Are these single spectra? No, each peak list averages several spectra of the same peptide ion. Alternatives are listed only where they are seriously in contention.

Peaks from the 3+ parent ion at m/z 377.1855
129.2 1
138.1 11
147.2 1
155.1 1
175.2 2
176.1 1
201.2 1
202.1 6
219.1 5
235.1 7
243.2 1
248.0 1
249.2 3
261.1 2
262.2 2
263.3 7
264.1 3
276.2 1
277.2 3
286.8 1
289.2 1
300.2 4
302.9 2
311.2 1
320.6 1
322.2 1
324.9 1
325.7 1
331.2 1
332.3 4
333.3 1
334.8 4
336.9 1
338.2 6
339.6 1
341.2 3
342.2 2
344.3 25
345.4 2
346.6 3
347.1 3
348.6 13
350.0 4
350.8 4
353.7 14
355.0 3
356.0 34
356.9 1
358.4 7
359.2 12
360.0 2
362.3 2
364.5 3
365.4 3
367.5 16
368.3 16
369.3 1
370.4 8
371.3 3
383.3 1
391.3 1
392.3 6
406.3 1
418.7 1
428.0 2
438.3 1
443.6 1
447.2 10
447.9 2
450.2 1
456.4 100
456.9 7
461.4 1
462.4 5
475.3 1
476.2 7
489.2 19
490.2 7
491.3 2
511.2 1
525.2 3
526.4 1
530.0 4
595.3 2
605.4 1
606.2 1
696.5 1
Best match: AM(ox)GASPHLSSR
Match confidence: 0.99
Next best: n/a
PTMs: oxidation on M2
Formula: C45H76N16O16S
Calculated monoisotopic mass: 1128.5346 Da
Share of listed intensity explained: 36%
Protein's organism: Schizosaccharomyces pombe
Stretches of unproven order: G3-A4, L8-S9, S10-R11
Fragment matches:
| m/z | ion |
|---|---|
| 456.4 | y9++ |
| 353.7 | y10+++ |
| 348.6 | y6++ |
| 447.2 | y9-H2O++ |
| 392.3 | y7++ |
| 219.1 | b2 |
| 462.4 | y4 |
| 334.8 | b7++ |
| 530.0 | y10++ |
| 300.2 | y5++ |
| 347.1 | b4 |
| 262.2 | y2 |

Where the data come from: Source species: Schizosaccharomyces pombe. Method used for fragmentation: CID. Fragment masses are of low resolution, good to about 0.5 m/z.